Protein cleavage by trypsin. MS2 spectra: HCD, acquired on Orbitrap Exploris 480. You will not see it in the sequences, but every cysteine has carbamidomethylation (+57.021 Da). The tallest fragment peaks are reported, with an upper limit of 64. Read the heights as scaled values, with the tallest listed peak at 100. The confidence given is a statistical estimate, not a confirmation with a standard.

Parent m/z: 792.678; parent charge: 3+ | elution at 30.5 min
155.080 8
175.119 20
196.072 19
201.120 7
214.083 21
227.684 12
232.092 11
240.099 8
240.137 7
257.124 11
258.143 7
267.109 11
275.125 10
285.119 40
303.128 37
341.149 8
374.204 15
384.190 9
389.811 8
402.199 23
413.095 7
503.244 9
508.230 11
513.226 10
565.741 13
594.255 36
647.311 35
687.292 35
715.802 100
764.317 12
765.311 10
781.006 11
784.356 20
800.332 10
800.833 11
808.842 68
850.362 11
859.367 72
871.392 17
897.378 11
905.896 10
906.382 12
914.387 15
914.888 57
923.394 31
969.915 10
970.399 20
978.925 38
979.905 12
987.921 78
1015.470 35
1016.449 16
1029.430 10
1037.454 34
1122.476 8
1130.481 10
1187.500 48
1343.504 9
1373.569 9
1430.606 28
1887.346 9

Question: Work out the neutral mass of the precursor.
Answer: By the relation M = (m/z − 1.00728) × 3, M is 2375.012 Da.

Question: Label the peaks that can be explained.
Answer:
y1	175.12
y6	647.31
y7	784.36
y8	871.39
y10	1015.47
y10++	508.23
y11	1130.48
y11++	565.74
y12	1187.50
y12++	594.26
y13	1373.57
y13++	687.29
y14	1430.61
y14++	715.80
y15++	808.84
y16++	859.37
y17++	923.39
y18++	987.92
y19++	1037.45
b3	232.09
b4	303.13
b5	402.20
y15-NH3++	800.33
y16-H2O++	850.36
y17-H2O++	914.39
y17-NH3++	914.89
y18-H2O++	978.93
b3-H2O	214.08
b4-H2O	285.12
b5-H2O	384.19
b6-H2O	513.23
a5	374.20
int. SAV	258.14
y15-NH3++ 13C	800.83

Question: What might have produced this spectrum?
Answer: GSSAVEQTWGWGDGSSHGSQAER
Confidence: 99%